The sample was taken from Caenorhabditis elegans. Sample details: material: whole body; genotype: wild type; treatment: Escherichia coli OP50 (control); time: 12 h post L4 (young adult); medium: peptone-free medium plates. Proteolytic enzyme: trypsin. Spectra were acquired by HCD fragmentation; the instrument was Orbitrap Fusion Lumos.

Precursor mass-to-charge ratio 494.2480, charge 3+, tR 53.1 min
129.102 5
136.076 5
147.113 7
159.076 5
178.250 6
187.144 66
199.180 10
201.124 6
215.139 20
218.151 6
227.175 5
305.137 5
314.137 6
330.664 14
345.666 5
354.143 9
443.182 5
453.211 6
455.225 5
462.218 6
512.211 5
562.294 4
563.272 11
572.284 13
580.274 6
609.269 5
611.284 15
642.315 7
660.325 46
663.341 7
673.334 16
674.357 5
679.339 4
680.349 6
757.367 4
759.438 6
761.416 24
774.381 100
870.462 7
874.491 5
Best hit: GTSEHVPLPTDEAK
Confidence: 99%
Could also be: none
Mods: none
Chemical formula: C63H101N17O24
Intensity explained: 34%
Backbone bonds with an ion: 8 of 13
Protein: Sodium- and chloride-dependent betaine transporter (snf-3, G5EBN9)
Protein positions: 2-15
Observed mass: 1479.722 Da
Order taken from the database: G1-T2, S3-H5, P7-L8, D11-E12
Interpreted peaks: 660.325: y6, 611.284: b6, 330.664: y6++, 563.272: y5, 354.143: int(SEH), 870.462: y8, 642.315: y6-H2O, 147.113: y1, 218.151: y2, 453.211: int(SEHV), 314.137: int(PTD), 201.124: y2-NH3, 462.218: y4, 129.102: y1-H2O, 512.211: b5, 345.666: b7-H2O++, 159.076: b2, 443.182: int(PTDE)